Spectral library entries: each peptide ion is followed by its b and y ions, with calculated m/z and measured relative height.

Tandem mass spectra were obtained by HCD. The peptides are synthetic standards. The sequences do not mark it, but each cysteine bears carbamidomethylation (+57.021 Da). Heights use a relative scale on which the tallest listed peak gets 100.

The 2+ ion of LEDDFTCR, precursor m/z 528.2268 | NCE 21
175.1190 2 y1
243.1339 67 b2
335.1496 5 y2
358.1609 9 b3
436.1973 15 y3
471.6847 4 y7 2+
473.1878 7 b4
583.2657 13 y4
620.2562 3 b5
698.2927 12 y5
813.3196 100 y6
942.3622 17 y7

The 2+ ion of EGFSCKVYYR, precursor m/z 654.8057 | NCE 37
175.1190 50 y1
187.0713 33 b2
334.1397 9 b3
338.1823 27 y2
364.7081 5 y5 2+
421.1718 3 b4
444.7234 16 y6 2+
488.2395 21 y7 2+
501.2456 86 y3
561.7737 9 y8 2+
590.2844 10 y9 2+
600.3140 100 y4
728.4090 68 y5
808.3658 3 b7
888.4396 50 y6
975.4717 72 y7
1122.5400 8 y8
1179.5615 4 y9

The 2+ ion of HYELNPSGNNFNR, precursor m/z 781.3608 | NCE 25
301.1295 56 b2
430.1721 22 b3
543.2562 22 b4
657.2991 56 b5
905.4224 100 y8
1019.4653 44 y9
1132.5494 33 y10
1261.5920 67 y11
1424.6553 22 y12

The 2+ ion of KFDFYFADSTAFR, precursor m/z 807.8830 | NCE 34
175.1190 34 y1
276.1707 25 b2
322.1874 7 y2
391.1976 38 b3
393.2245 7 y3
494.2722 7 y4
538.2660 13 b4
581.3042 100 y5
696.3311 26 y6
701.3293 9 b5
767.3682 53 y7
848.3978 4 b6
914.4366 93 y8
919.4349 3 b7
1034.4618 4 b8
1077.5000 68 y9
1224.5684 51 y10
1339.5953 72 y11
1486.6637 49 y12

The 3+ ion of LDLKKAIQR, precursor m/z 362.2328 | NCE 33
175.1190 100 y1
229.1183 10 b2
303.1775 15 y2
372.2480 21 y6 2+
416.2616 20 y3
428.7900 8 y7 2+
486.3035 20 y8 2+
487.2987 76 y4
615.3937 93 y5
743.4886 21 y6

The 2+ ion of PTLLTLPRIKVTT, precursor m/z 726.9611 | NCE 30
120.0655 11 y1
199.1077 70 b2
221.1132 23 y2
312.1918 99 b3
425.2758 34 b4
448.2766 6 y4
503.3264 2 b9 2+
514.8268 3 y9 2+
526.3235 19 b5
561.3607 2 y5
567.3739 28 b10 2+
571.3688 8 y10 2+
616.9081 36 b11 2+
627.9108 16 y11 2+
639.4076 11 b6
667.4319 23 b12 2+
678.4347 15 y12 2+
717.4617 4 y6
814.5145 96 y7
892.5615 5 b8
927.5986 36 y8
1005.6455 3 b9
1028.6462 100 y9
1133.7405 11 b10
1141.7303 47 y10
1232.8090 9 b11
1254.8143 32 y11
1355.8621 13 y12

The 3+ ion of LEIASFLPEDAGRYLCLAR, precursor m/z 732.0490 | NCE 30
175.1190 3 y1
243.1339 66 b2
356.2180 15 b3
427.2551 3 b4
514.2871 2 b5
540.2925 20 y9 2+
597.8060 4 y10 2+
661.3555 2 b6
662.3273 2 y11 2+
710.8537 62 y12 2+
767.3958 32 y13 2+
795.4182 2 y6
840.9299 37 y14 2+
884.4460 87 y15 2+
919.9645 100 y16 2+
976.5065 67 y17 2+
1041.0278 9 y18 2+

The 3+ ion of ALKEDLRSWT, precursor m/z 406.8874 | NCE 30
120.0655 100 y1
185.1284 21 b2
313.2234 2 b3
413.7427 13 b7 2+
442.2660 7 b4
457.2587 8 b8 2+
517.7669 25 y8 2+
549.2780 13 y4
550.2984 7 b9 2+
557.2930 24 b5
574.3090 6 y9 2+
662.3621 11 y5
777.3890 16 y6
906.4316 23 y7
913.5101 3 b8

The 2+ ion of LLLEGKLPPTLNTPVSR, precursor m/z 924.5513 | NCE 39
175.1190 30 y1
227.1754 50 b2
340.2595 10 b3
458.2722 11 y4
469.3021 6 b4
673.3628 5 y6
767.5026 11 b7
786.4468 5 y7
984.5472 17 y9
1081.6000 100 y10
1194.6841 18 y11
1379.8005 7 y13

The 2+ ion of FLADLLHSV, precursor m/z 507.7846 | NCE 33
205.1183 5 y2
261.1598 53 b2
332.1969 3 b3
342.1772 100 y3
447.2238 3 b4
455.2613 13 y4
568.3453 12 y5
683.3723 15 y6
754.4094 56 y7
867.4935 9 y8

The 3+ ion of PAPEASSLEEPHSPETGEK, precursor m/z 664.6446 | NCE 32
147.1128 29 y1
169.0972 100 b2
276.1554 6 y2
333.1768 12 y3
395.1925 6 b4
434.2245 22 y4
442.7090 12 y8 2+
491.2354 49 y9 2+
553.2617 10 b6
555.7567 10 y10 2+
620.2780 14 y11 2+
623.2910 8 b12 2+
660.3199 51 y6
676.8201 10 y12 2+
715.3333 6 b14 2+
720.3361 18 y13 2+
747.3519 43 y7
763.8521 33 y14 2+
799.3707 86 y15 2+
863.8920 49 y16 2+
884.4108 33 y8
912.4183 84 y17 2+
947.9369 16 y18 2+
981.4636 65 y9
1011.4630 8 b10
1110.5062 20 y10
1239.5488 18 y11
1352.6328 10 y12
1439.6649 6 y13
1526.6969 8 y14